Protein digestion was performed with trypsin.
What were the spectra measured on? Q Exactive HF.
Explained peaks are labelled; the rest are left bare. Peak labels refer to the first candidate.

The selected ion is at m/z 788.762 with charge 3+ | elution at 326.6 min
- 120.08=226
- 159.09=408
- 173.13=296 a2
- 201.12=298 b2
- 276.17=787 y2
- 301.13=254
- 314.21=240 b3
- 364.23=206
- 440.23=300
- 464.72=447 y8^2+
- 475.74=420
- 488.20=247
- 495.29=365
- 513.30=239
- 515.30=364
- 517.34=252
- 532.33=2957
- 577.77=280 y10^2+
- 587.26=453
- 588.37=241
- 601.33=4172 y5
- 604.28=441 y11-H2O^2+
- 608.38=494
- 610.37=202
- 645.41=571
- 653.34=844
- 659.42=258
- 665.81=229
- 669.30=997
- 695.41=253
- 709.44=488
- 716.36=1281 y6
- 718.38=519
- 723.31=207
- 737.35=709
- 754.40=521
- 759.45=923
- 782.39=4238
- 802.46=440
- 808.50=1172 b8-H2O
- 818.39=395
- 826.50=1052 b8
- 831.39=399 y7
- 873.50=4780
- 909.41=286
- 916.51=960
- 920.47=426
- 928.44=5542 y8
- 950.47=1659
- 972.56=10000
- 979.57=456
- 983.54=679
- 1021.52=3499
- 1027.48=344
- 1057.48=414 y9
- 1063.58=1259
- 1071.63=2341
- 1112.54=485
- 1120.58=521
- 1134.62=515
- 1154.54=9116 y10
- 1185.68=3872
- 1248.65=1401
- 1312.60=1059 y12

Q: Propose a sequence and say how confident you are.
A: TVLLSIQALLSAPEPDDPLDTR
Certainty: 0.99
Apparently also in the isolation window: GFWNVVNNIPFLR, 2+, precursor 788.43. Ions: 532.33: y4; 645.41: y5; 759.45: y6; 873.50: y7; 972.56: y8; 1071.63: y9; 1185.68: y10